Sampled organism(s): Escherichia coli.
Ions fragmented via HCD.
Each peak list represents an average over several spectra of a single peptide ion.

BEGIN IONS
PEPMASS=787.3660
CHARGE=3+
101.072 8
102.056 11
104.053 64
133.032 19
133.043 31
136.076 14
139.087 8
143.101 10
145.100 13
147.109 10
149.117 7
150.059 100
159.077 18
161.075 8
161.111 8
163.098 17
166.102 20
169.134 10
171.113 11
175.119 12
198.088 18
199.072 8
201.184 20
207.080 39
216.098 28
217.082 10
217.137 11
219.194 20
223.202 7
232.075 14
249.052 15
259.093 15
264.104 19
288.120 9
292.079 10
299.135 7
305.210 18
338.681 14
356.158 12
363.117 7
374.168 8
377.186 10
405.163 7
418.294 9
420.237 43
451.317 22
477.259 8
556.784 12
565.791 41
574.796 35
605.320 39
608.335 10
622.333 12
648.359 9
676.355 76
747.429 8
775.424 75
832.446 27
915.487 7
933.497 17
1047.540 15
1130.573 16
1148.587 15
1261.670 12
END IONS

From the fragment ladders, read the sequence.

Precursor (3+) at m/z 787.3660: neutral mass 2359.076 Da.

y fragments, read from the C-terminus, starting with one water and one proton (19.018):
y1 150.059: +131.041 = M
y2 207.080: +57.021 = G
y3 264.104: +57.024 = G
y4 377.186: +113.082 = L/I
The whole peptide (MH+) lies 1982.90 above the last y ion, matching a stretch that the mass alone does not identify

b ladder as read from the N-terminus, with a proton (1.007) as the base:
b1 420.237: +419.230 = a gap consistent with D, after taking off the terminal +304.21
b2 477.259: +57.022 = G
b3 605.320: +128.061 = Q
b4 676.355: +71.035 = A
b5 775.424: +99.069 = V
b6 832.446: +57.022 = G
b7 933.497: +101.051 = T
b8 1047.540: +114.043 = N
b9 1148.587: +101.047 = T
b10 1261.670: +113.083 = L/I

From b 1261.670, y 377.186 and the neutral mass: 722.23 = a stretch that the mass alone does not identify

These steps get as far as [419.230 Da]GQAVGTNTL[722.23 Da]LGGM, leaving the gaps open. Read L as L or I.

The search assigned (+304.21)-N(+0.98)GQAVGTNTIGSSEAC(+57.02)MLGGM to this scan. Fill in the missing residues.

(+304.21)-N(+0.98) accounts for the 419.230 gap (calc. 419.232).
GSSEAC(+57.02)M accounts for the 722.23 gap (calc. 722.236).
The peptide's calculated mass is 2359.076 Da.

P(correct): 0.99
Peaks accounted for: 101.072 imm(Q); 102.056 imm(E); 104.053 imm(M); 133.043 imm(C(cam)); 150.059 y1; 159.077 int. GT; 171.113 int. AV; 198.088 int. TN-H2O; 199.072 int. SE-H2O; 207.080 y2; 216.098 int. TN; 217.082 int. SE; 232.075 int. AC(+57.02); 264.104 y3; 288.120 int. SEA; 292.079 int. C(+57.02)M; 305.210 tag ion; 363.117 int. AC(+57.02)M; 374.168 int. GTNT; 377.186 y4; 405.163 int. C(+57.02)ML; 420.237 b1; 477.259 b2; 605.320 b3; 648.359 a4; 676.355 b4; 747.429 a5; 775.424 b5; 832.446 b6; 915.487 b7-H2O; 933.497 b7; 1047.540 b8; 1130.573 b9-H2O; 1148.587 b9; 1261.670 b10